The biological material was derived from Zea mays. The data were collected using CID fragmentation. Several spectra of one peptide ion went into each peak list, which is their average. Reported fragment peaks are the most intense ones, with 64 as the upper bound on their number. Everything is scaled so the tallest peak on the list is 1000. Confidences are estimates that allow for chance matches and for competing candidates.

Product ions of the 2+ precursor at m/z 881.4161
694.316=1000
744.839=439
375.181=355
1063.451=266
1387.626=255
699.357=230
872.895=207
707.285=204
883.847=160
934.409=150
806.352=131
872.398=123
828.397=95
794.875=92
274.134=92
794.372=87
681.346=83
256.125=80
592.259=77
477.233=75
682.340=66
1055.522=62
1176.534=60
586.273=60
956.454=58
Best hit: SSVTPNIEQVDDQSSR
Match confidence: 99%
Modified residues: none; Formula: C70H116N22O31; Monoisotopic mass: 1760.8177 Da
Marked peaks: b3-H2O (256.125), b3 (274.134), b4 (375.181), y4 (477.233), b6 (586.273), y5 (592.259), b7-H2O (681.346), b7-H2O isotope (682.340), y12++ (694.316), b7 (699.357), y6 (707.285), y13++ (744.839), y14++ (794.372), y14++ isotope (794.875), y7 (806.352), b8 (828.397), prec-H2O++ (872.398), prec-NH3++ (872.895), y8 (934.409), b9 (956.454), b10 (1055.522), y9 (1063.451), y10 (1176.534), y12 (1387.626)